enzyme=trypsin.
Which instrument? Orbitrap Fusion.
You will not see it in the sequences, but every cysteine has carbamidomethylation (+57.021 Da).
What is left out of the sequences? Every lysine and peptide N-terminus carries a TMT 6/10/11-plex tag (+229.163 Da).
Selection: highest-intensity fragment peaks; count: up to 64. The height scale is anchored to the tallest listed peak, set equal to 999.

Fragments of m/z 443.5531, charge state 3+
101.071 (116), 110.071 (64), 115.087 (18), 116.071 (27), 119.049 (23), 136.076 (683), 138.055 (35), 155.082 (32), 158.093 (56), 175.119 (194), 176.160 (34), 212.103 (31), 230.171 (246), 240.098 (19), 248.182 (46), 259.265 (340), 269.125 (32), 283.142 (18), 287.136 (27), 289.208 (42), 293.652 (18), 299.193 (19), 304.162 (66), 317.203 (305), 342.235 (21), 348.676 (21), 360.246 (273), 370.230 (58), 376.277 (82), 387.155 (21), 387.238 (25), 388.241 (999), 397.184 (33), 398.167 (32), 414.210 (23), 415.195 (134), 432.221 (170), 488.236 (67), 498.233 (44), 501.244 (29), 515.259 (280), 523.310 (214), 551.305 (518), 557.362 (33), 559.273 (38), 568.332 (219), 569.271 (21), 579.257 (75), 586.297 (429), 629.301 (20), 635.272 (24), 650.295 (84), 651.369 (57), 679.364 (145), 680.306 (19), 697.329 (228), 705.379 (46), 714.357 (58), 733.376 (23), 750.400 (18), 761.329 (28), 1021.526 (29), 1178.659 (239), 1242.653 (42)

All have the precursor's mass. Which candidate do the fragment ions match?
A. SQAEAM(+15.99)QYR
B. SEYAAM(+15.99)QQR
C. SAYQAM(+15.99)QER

Candidate C. How many b and y ions does each candidate match? 2 for A, 2 for B and 10 for C.

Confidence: 99%
Labelled peaks: 175.119 [y1]; 304.162 [y2]; 432.221 [y3]; 579.257 [y4]; 650.295 [y5]; 317.203 [b1]; 388.241 [b2]; 551.305 [b3]; 679.364 [b4]; 750.400 [b5]; 158.093 [y1-NH3]; 287.136 [y2-NH3]; 414.210 [y3-H2O]; 415.195 [y3-NH3]; 515.259 [y4-CH4SO]; 586.297 [y5-CH4SO]; 714.357 [y6-CH4SO]; 761.329 [y6-NH3]; 370.230 [b2-H2O]; 733.376 [b5-NH3]; 289.208 [a1]; 360.246 [a2]; 523.310 [a3]; 651.369 [a4]; 101.071 [imm(Q)]; 136.076 [imm(Y)]; 230.171 [whole tag]